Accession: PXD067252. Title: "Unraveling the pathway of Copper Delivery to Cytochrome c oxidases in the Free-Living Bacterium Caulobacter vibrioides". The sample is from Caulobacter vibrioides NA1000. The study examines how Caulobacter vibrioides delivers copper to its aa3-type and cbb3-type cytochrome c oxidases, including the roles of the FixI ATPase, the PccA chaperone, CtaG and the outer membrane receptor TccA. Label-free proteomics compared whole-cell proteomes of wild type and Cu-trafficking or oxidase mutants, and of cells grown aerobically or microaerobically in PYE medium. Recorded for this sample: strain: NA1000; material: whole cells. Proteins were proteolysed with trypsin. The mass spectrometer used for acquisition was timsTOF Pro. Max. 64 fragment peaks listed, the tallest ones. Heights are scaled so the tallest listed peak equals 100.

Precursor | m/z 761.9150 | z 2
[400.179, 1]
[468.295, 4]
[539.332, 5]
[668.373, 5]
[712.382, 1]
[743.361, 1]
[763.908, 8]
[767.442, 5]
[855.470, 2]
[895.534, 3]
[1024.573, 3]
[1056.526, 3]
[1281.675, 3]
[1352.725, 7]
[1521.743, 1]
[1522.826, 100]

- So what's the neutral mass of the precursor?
  1521.815 Da, where the mass equals 2 times (m/z − 1.00728).

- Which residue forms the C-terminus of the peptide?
  Arginine, symbol R.

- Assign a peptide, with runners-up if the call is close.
  * VAAEQEKVEAPPVR, high, 99%

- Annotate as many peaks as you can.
  468.295 (y4), 539.332 (y5), 668.373 (y6), 712.382 (y13++), 767.442 (y7), 855.470 (b8), 895.534 (y8), 1024.573 (y9), 1281.675 (y11), 1352.725 (y12), 1522.826 (p)

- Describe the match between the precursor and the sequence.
  The calculated value is m/z 761.9148, and the resulting error is +0.2 ppm.

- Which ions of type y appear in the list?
  y4, y5, y6, y7, y8, y9, y11, y12 and y13.

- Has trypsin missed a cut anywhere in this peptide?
  Uncut after K7; total 1.

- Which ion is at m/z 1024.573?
  mz=1024.573; ion=y9; description=the last 9 residues (EKVEAPPVR), charge 1+